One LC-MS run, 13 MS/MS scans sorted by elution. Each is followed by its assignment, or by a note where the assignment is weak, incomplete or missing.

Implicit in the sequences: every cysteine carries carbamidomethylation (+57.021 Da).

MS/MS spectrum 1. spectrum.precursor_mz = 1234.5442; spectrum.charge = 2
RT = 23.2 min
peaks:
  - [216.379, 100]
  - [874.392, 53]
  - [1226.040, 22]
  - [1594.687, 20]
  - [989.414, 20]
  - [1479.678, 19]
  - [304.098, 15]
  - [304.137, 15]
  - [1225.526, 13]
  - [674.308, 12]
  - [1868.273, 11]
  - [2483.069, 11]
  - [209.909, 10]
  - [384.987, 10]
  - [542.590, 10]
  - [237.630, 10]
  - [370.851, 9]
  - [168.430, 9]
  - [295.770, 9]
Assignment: EEEVAVGEGPGPRGDDAETGPRED (60%)
What each peak is:
y6 674.308
y8 874.392
y9 989.414
b15 1479.678
b16 1594.687
parent-H2O++ 1225.526
parent-NH3++ 1226.040

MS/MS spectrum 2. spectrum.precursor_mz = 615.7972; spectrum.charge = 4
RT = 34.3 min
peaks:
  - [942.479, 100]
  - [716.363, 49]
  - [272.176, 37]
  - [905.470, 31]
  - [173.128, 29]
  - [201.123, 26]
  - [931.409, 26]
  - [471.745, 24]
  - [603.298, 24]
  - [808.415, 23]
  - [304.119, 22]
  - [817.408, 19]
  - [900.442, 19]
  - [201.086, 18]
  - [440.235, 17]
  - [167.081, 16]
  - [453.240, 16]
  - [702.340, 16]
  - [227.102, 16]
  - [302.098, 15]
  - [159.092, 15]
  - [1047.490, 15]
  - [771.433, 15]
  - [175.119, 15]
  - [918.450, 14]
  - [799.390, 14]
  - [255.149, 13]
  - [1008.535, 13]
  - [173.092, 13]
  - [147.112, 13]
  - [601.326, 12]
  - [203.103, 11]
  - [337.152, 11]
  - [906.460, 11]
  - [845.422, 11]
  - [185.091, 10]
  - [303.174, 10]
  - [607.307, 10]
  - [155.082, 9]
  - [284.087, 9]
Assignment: IRTTEDTTEAEGDVPELYHQR (99%)
What each peak is:
y1 175.119
y2 303.174
y3 440.235
y4 603.298
y6 845.422
y7 942.479
y7++ 471.745
y10++ 607.307
b5 601.326
b6 716.363
b7 817.408
b8 918.450
b9 1047.490
b7-H2O 799.390
b8-H2O 900.442
int(EA-CO) 173.092
int(TT-H2O) 185.091
int(EA) 201.086
int(TT) 203.103
int(PE) 227.102
int(EGD-H2O) 284.087
int(EGD) 302.098

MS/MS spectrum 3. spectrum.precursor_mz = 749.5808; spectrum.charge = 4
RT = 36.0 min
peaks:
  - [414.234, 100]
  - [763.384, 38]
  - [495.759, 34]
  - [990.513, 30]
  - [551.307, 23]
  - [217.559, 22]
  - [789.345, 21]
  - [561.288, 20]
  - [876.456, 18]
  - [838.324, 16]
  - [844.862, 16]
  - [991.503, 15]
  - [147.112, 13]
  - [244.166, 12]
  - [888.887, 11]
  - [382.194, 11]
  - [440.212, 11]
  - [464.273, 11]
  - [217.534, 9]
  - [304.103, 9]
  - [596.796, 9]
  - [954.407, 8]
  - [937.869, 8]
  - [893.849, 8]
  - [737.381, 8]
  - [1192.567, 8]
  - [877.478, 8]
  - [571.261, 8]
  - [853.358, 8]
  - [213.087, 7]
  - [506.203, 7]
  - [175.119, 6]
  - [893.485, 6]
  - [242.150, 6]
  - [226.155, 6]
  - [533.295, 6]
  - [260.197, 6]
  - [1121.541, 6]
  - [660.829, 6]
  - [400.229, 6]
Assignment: unknown

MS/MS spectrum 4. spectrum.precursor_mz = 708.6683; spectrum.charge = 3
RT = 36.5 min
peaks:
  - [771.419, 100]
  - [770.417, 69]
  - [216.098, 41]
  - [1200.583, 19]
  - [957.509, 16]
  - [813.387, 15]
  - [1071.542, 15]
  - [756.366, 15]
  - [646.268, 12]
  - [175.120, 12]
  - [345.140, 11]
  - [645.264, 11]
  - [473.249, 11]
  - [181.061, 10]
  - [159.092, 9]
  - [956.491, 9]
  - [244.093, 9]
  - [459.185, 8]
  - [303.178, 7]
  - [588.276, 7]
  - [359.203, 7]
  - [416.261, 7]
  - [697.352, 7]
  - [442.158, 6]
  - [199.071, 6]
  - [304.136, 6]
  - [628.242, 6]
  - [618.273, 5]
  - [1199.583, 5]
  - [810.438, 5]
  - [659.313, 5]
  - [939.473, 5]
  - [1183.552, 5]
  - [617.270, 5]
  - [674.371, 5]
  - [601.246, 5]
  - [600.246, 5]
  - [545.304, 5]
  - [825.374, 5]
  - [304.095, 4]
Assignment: KIEYYLEEDQGPADNPSR (99%)
What each peak is:
y1 175.120
y3 359.203
y4 473.249
y5 588.276
y6 659.313
y7 756.366
y8 813.387
b5 697.352
b6 810.438
b7 939.473
b9 1183.552
Probably mixed in: SQENWPQELQR (2+), giving b2 216.098, y2 303.178, b3 345.140, y3 416.261, b4 459.185, y4 545.304, b5 645.264, y6 770.417, y7 956.491, y9 1199.583

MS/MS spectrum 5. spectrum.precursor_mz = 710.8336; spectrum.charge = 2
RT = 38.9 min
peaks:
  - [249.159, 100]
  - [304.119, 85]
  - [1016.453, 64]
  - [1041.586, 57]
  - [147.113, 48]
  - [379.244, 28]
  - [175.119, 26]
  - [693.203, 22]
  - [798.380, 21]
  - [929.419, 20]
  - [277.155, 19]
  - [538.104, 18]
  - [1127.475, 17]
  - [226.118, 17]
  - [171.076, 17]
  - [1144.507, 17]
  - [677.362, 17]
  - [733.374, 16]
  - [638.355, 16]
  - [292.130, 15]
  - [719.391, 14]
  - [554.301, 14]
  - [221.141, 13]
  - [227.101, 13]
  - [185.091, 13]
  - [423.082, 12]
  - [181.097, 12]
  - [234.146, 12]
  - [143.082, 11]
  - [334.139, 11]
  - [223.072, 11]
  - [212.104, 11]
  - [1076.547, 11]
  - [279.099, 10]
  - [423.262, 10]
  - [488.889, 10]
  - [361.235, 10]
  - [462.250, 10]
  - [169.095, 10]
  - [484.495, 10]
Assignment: LYQSMCSQYLK (98%)
What each peak is:
y1 147.113
y3 423.262
y5 638.355
y6 798.380
y7 929.419
y8 1016.453
y9 1144.507
b2 277.155
y9-NH3 1127.475
a2 249.159

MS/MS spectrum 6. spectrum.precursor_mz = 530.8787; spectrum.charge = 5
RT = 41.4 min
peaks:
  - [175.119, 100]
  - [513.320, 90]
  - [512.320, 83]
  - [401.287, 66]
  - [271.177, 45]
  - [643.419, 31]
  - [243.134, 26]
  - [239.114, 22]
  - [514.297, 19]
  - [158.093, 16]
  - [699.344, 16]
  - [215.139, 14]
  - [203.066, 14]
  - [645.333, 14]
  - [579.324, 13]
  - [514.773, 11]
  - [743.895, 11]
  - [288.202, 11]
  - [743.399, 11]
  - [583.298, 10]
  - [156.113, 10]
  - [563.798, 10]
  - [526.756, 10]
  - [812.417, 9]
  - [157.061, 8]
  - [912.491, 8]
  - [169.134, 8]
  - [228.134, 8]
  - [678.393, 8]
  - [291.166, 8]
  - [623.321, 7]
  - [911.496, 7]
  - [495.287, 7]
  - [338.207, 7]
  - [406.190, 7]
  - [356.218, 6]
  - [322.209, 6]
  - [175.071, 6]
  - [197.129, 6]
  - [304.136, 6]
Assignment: VADVHHANHALPVYVFTRPTYSR (90%)
What each peak is:
y1 175.119
y5 623.321
y9++ 563.798
y10++ 645.333
y12++ 743.399
b10++ 526.756
b11++ 583.298
b15++ 812.417
y1-NH3 158.093
y12++ 13C 743.895

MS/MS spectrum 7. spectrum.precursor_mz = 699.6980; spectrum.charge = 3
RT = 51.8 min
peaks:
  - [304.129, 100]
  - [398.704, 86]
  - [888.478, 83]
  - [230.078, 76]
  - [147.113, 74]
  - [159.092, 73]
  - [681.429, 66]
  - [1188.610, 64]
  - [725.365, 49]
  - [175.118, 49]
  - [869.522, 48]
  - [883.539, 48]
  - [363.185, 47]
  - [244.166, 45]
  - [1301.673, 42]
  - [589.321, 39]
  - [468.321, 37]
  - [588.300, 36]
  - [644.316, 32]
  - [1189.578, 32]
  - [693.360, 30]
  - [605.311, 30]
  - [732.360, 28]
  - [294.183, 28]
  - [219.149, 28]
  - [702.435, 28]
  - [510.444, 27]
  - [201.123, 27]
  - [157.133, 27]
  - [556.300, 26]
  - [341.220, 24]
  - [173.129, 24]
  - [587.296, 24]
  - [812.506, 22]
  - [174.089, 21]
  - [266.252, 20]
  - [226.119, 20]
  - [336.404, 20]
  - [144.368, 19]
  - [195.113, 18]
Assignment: FRHFHALGGWGELQNSIK (90%)
What each peak is:
y1 147.113
y5 589.321
y8 888.478
y11 1188.610
y12 1301.673
b4 588.300
b5 725.365
b5++ 363.185
b6++ 398.704
b10++ 605.311
imm W 159.092

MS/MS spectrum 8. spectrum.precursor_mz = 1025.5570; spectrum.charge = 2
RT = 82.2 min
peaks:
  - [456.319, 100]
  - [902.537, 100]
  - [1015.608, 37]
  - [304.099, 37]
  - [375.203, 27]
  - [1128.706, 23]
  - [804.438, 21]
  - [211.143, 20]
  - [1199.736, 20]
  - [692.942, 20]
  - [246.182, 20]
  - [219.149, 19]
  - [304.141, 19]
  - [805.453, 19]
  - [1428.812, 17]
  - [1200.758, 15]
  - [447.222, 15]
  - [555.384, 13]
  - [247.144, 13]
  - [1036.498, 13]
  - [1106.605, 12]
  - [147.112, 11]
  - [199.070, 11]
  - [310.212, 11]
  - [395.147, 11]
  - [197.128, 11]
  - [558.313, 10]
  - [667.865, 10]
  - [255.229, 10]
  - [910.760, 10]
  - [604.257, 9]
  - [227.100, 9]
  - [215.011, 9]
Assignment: FVQSCTQAIIPSYVPLVK (99%)
What each peak is:
y1 147.112
y2 246.182
y4 456.319
y5 555.384
y8 902.537
y9 1015.608
y10 1128.706
y11 1199.736
b2 247.144
b3 375.203
b5-H2O 604.257
a2 219.149
int(VP) 197.128
int(IP) 211.143
int(VPL) 310.212
int(PSYV) 447.222

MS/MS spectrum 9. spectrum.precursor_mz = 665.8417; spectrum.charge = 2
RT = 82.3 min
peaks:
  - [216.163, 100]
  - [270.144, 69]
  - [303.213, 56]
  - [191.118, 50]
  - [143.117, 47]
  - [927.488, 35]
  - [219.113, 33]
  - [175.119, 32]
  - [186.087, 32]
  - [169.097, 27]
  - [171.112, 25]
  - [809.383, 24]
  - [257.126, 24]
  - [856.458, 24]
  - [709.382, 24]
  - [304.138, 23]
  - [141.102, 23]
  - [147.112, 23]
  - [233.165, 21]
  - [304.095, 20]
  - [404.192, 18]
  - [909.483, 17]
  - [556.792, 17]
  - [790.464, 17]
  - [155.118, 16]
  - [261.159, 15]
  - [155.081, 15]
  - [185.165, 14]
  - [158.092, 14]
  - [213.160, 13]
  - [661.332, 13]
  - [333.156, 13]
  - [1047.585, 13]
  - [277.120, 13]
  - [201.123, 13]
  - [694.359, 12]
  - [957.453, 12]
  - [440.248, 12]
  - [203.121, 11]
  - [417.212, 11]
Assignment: no peptide assigned

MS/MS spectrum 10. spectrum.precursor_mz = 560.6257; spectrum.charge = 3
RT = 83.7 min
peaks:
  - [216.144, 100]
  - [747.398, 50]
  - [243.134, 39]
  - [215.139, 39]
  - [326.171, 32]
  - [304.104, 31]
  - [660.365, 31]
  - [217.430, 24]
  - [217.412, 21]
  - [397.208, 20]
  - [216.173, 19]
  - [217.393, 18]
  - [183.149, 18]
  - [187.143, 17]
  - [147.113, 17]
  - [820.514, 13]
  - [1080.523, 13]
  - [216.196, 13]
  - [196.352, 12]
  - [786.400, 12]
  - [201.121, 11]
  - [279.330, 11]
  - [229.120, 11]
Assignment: LEFPLDAFSTQQGVK (90%)
What each peak is:
y1 147.113
y6 660.365
y7 747.398
y10 1080.523
b2 243.134
b7 786.400
a2 215.139
int(PLD) 326.171
int(PLDA) 397.208

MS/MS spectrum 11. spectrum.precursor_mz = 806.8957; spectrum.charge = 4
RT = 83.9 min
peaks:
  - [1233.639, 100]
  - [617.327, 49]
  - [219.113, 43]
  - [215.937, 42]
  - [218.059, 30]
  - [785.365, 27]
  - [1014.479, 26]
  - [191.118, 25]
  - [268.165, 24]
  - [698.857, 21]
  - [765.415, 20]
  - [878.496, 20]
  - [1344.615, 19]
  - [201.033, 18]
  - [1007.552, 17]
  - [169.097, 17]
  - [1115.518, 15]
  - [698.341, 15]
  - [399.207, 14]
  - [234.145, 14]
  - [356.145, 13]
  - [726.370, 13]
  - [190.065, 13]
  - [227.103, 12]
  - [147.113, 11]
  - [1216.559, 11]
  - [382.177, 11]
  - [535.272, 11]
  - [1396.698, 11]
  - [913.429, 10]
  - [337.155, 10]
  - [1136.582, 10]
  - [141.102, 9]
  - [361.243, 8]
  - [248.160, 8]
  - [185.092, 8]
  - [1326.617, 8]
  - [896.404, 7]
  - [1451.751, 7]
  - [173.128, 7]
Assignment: GCPAVMPIDHVYGTLGIVGATTTQSYSDVSK (90%)
What each peak is:
y1 147.113
y2 234.145
y5 535.272
y6 698.341
y7 785.365
y8 913.429
y9 1014.479
y10 1115.518
y11 1216.559
y13 1344.615
b2 218.059
y8-NH3 896.404
y13-H2O 1326.617
a2 190.065
int(PAV) 268.165
int(PAVM) 399.207

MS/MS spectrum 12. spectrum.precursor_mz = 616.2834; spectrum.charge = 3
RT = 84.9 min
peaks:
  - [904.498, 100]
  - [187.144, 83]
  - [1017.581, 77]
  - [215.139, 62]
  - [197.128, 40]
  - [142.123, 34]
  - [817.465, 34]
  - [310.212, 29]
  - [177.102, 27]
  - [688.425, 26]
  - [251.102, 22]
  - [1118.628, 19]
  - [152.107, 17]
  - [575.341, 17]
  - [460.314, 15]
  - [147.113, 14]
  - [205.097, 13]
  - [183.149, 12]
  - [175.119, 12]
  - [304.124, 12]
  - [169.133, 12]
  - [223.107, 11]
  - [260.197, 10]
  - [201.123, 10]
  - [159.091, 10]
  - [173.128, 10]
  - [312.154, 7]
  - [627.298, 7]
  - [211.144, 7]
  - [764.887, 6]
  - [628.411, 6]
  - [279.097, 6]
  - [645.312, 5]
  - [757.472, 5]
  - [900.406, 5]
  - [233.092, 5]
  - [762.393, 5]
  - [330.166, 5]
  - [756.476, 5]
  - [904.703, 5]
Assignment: none found

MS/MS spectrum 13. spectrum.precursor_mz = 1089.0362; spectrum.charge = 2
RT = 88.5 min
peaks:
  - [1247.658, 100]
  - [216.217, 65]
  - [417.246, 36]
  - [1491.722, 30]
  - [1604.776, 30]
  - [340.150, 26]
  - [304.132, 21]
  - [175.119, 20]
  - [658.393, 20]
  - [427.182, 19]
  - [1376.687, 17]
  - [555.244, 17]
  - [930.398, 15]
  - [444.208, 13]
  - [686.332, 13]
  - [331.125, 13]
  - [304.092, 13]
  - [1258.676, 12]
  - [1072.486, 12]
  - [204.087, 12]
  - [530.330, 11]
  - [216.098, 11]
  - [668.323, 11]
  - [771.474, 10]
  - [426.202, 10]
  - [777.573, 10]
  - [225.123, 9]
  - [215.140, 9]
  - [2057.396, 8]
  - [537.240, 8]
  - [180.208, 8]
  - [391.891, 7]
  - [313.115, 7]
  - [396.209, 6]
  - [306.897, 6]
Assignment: ELDSQLDEPSEYIQILER (90%)
What each peak is:
y1 175.119
y3 417.246
y4 530.330
y5 658.393
y6 771.474
y10 1247.658
y11 1376.687
y12 1491.722
b6 686.332
b8 930.398
b2-H2O 225.123
b3-H2O 340.150
b4-H2O 427.182
b5-H2O 555.244
b6-H2O 668.323
a2 215.140
int(SQ) 216.098
int(DSQ-H2O) 313.115
int(DSQ) 331.125
int(LDSQ) 444.208

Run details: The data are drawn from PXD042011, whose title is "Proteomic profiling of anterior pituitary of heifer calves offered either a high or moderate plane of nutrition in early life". The sample under study is from Bos taurus. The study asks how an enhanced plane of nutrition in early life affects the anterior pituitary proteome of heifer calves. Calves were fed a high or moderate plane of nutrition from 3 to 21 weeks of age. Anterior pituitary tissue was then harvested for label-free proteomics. Sample conditions: material: anterior pituitary; time: 21 weeks of age. The peptides come from proteins digested with trypsin. Fragment spectra were generated by HCD and measured on Q Exactive HF.